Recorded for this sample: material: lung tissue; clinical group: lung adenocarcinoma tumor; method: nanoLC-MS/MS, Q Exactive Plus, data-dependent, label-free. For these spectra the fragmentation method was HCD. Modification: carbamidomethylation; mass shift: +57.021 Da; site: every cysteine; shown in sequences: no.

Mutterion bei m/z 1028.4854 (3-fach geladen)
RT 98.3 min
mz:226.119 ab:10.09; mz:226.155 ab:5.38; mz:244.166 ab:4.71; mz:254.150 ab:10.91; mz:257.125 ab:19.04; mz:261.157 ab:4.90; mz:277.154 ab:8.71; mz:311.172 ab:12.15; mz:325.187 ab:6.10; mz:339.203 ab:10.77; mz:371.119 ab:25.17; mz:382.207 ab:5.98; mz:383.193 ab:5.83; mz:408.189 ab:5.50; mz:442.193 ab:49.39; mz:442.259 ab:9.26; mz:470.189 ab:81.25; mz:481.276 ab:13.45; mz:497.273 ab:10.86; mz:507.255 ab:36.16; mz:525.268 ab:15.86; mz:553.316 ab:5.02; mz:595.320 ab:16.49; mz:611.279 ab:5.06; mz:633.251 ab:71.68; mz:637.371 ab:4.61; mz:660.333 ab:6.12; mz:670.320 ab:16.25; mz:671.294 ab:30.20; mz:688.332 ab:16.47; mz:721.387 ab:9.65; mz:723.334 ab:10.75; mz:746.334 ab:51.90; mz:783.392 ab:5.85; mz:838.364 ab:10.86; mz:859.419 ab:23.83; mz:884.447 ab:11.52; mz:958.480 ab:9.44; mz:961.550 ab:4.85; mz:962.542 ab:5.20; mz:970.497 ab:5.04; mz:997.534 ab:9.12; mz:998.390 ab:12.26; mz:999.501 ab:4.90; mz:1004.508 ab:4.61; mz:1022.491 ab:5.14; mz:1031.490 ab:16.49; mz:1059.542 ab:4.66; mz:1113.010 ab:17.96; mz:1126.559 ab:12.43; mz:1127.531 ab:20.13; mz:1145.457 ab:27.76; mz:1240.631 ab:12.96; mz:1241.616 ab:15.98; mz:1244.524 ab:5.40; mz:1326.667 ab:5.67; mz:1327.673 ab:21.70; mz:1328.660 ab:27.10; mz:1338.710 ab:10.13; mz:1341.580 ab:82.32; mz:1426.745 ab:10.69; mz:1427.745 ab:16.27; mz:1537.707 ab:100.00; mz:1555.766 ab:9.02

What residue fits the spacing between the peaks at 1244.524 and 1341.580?
Observed 97.056, residue mass 97.053, matched to proline (P).

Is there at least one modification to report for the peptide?
Reportable modification: yes; cyclisation to pyroglutamate on the N-terminus.

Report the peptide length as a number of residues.
29 amino acid residues.

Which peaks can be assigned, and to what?
y3 261.157
int(YL) 277.154
b4 371.119
a5 442.193
b5 470.189
int(PSGPSV) 525.268
b6 633.251
y12^2 671.294
y7 723.334
b7 746.334
y8 838.364
b8 859.419
y9 998.390
b9 1022.491
y20^2 1031.490
y21^2 1113.010
y10 1145.457
y11 1244.524
y12 1341.580
y14 1537.707

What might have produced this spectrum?
* (-17.03)-QSDGVYLIYPSGPSVPVPVFCDMTTEGGK [0.99]

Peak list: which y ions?
y3, y7, y8, y9, y10, y11, y12, y14, y20 and y21.